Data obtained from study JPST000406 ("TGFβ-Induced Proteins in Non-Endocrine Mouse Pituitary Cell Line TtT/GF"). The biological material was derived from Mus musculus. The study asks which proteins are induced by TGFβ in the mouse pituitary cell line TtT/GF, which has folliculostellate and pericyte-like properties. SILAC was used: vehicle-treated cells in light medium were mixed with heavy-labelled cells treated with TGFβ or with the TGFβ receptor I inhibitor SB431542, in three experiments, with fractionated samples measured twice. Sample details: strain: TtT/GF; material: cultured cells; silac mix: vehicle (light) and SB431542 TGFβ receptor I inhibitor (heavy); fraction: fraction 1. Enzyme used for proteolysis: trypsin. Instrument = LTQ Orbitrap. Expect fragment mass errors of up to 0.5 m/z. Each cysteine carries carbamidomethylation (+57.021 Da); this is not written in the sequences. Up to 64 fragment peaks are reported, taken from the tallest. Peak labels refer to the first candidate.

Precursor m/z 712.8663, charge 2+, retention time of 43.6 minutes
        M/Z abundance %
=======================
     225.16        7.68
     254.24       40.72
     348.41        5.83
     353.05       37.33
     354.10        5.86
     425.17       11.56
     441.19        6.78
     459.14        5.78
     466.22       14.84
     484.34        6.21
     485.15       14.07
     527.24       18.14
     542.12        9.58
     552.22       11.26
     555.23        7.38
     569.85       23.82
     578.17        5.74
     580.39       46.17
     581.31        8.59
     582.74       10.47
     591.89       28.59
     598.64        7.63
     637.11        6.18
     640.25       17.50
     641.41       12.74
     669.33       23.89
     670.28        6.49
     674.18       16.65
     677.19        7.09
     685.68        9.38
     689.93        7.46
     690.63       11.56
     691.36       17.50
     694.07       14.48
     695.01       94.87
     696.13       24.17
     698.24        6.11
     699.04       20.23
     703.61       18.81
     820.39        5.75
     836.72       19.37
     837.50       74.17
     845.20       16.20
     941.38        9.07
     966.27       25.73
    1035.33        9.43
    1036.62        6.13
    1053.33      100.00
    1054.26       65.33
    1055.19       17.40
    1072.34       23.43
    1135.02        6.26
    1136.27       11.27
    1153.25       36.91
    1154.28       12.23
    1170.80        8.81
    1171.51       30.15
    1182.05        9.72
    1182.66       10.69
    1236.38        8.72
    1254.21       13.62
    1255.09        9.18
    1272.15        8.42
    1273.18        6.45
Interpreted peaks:
| m/z | ion |
|---|---|
| 225.16 | b2-H2O |
| 254.24 | y2 |
| 353.05 | y3 |
| 441.19 | b4-H2O |
| 459.14 | b4 |
| 466.22 | y4 |
| 527.24 | y9++ |
| 580.39 | y5 |
| 581.31 | y5 isotope |
| 591.89 | y10++ |
| 691.36 | y6-NH3 |
| 699.04 | b6-H2O |
| 703.61 | precursor-H2O++ |
| 820.39 | y7-NH3 |
| 837.50 | y7 |
| 845.20 | b7 |
| 941.38 | b8-H2O |
| 966.27 | y8 |
| 1035.33 | y9-H2O |
| 1053.33 | y9 |
| 1054.26 | y9 isotope |
| 1072.34 | b9 |
| 1171.51 | b10 |
| 1182.66 | y10 |
Putative IDs: {"EIESEEQNLVTK(+6.02)": 0.99}
Modifications: a heavy SILAC label on K12 | Monoisotopic mass: 1423.7138 Da | Mass error: +3.0 ppm | Share of listed intensity explained: 54% | Bond coverage: 8 of 11 | From protein: Delta(14)-sterol reductase LBR (Lbr, Q3U9G9) | Order not shown by the fragments: E1-I2, E6-Q7, T11-K12